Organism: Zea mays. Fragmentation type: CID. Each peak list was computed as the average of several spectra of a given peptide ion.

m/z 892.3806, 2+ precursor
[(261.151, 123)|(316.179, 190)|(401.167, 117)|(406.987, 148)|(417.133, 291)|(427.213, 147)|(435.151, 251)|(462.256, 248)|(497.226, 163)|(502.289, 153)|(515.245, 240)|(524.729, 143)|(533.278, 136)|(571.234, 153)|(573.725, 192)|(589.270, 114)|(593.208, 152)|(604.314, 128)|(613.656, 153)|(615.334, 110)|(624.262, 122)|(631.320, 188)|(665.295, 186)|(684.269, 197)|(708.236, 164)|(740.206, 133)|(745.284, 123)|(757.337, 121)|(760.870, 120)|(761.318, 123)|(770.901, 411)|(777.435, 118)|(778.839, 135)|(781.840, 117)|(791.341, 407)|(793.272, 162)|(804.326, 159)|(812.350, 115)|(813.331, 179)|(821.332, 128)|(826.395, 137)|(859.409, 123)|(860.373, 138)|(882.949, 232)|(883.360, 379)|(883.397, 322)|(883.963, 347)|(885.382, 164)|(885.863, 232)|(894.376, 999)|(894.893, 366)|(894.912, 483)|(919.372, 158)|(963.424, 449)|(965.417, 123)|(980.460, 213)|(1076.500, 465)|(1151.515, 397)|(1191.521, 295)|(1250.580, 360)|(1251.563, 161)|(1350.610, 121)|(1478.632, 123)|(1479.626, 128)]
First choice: SAM(ox)EGTDLDDEAAESVK
Chance of being right: 99%
Next best: none
Mods: oxidation on M3
Formula: C70H114N18O34S
Residues the ladder does not order: S1-A2, G5-T6, D9-E11, E14-K17
Labelled peaks: 462.256 is y4 | 533.278 is y5 | 604.314 is y6 | 963.424 is y9 | 1076.500 is y10 | 1191.521 is y11 | 1478.632 is y14 | 813.331 is y15++ | 435.151 is b4 | 593.208 is b6 | 708.236 is b7 | 821.332 is b8 | 316.179 is y3-NH3 | 804.326 is y15-H2O++ | 417.133 is b4-H2O | 757.337 is b8-CH4SO | 860.373 is parent-CH4SO++ | 883.360 is parent-H2O++ | 401.167 is internal-EAAE | 1479.626 is y14 iso1